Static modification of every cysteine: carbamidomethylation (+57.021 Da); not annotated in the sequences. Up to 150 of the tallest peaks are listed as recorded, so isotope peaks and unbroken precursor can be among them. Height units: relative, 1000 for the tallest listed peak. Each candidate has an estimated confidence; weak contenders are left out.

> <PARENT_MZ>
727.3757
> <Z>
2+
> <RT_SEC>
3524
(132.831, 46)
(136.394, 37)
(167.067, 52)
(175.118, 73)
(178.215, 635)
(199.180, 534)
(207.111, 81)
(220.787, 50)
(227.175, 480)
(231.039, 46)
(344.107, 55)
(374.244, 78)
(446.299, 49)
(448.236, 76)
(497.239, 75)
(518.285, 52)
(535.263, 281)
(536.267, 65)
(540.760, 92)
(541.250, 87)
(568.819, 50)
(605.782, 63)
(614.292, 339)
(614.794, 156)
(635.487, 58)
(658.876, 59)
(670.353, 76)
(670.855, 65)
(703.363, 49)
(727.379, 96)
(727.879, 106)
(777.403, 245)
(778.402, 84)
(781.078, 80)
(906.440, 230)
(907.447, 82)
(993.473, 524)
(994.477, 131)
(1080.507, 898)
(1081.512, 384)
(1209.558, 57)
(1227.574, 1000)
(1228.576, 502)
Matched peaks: 1227.57 -> y9; 1080.51 -> y8; 199.18 -> a2; 993.47 -> y7; 1228.58 -> y9 iso1; 227.18 -> b2; 1081.51 -> y8 iso1; 614.29 -> y9^2+; 535.26 -> y4; 777.40 -> y5; 906.44 -> y6; 614.79 -> y9^2+ iso1; 994.48 -> y7 iso1; 727.88 -> precursor^2+ iso1; 727.38 -> precursor^2+; 540.76 -> y8^2+; 778.40 -> y5 iso1; 907.45 -> y6 iso1; 374.24 -> b3; 448.24 -> y3; 497.24 -> y7^2+; 175.12 -> y1; 536.27 -> y4 iso1; 605.78 -> y9-NH3^2+; 1209.56 -> y9-H2O
Peptide call: LLFSSEK[GG]SSWR [0.99]
Modifications: a diglycine remnant of ubiquitin on K7
Formula: C65H100N18O20
Calculated mass: 1452.7361 Da
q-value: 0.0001
Source protein: Ubiquitin carboxyl-terminal hydrolase MINDY-3 (MINDY3, Q9H8M7)
Protein positions: 65-75

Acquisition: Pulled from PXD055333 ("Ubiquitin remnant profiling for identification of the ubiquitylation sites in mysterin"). The sample was prepared from Homo sapiens. The sample: strain: HEK293T; material: cells; genotype: mysterin RING finger and RZ finger mutant (H4014N/H4509A) overexpression; extract: K-ε-GG ubiquitin remnant peptide enrichment. enzyme=trypsin. Recorded with HCD fragmentation (instrument: Orbitrap Fusion Lumos).